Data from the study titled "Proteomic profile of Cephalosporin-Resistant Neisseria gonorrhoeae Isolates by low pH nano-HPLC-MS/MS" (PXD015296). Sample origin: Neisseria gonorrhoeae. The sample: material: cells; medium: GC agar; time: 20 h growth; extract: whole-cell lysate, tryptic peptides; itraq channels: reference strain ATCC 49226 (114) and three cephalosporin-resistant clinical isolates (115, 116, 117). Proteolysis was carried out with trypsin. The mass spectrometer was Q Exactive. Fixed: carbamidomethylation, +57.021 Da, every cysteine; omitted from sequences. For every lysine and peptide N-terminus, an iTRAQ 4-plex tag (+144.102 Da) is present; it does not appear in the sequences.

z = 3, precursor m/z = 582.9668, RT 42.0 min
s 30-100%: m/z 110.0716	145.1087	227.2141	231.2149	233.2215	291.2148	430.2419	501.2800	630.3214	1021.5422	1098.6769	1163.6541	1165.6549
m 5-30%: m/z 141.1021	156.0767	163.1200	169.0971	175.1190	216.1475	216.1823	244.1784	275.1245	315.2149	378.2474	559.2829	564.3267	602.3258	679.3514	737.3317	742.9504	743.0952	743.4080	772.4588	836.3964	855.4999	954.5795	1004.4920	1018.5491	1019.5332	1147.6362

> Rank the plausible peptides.
AVDAEIPAVSQTQHH, 99%

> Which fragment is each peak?
imm. H: 110.0716
whole tag: 145.1087
y1: 156.0767
b1: 216.1475
y2-H2O: 275.1245
b2: 315.2149
b3: 430.2419
b4: 501.2800
a5: 602.3258
b5: 630.3214
y6: 737.3317
b6: 743.4080
y7: 836.3964
y9: 1004.4920